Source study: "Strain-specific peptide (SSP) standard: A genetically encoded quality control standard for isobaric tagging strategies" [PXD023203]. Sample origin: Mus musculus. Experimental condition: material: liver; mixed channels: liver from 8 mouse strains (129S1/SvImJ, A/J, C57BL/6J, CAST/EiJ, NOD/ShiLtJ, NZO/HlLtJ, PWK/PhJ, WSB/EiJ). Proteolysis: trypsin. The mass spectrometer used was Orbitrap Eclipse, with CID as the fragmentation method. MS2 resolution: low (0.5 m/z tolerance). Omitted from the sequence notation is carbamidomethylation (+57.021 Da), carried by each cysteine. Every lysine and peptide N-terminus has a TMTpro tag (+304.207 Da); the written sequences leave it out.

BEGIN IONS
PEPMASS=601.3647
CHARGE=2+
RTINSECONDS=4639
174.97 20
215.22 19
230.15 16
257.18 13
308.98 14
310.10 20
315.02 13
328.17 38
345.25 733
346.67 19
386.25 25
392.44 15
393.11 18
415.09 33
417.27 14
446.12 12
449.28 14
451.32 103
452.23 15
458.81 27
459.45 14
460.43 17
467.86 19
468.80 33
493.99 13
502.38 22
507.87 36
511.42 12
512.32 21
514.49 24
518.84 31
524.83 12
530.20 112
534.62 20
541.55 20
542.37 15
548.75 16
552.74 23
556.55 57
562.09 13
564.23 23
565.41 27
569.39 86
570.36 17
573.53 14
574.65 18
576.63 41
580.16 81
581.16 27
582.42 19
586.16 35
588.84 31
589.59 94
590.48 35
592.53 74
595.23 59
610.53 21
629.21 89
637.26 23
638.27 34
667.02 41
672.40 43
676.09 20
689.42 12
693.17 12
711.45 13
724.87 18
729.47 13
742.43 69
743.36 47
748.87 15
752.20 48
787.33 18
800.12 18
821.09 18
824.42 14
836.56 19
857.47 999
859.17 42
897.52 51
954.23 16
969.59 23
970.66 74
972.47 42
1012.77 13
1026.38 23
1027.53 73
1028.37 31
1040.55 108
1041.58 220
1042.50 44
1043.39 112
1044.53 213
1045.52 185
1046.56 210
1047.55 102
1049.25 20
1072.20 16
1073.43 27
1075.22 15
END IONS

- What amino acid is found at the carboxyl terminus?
  Arginine, i.e. R.

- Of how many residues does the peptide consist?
  Residue count: 9.

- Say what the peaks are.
  y1: 174.97
y3: 345.25
a3: 502.38
b3-H2O: 512.32
b3: 530.20
b4: 629.21
y6: 672.40
b5: 742.43
b6: 857.47
b7: 970.66
b8: 1027.53
b8 isotope: 1028.37

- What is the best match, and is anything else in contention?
  PGAVLDLGR, 99%

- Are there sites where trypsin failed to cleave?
  Zero missed sites.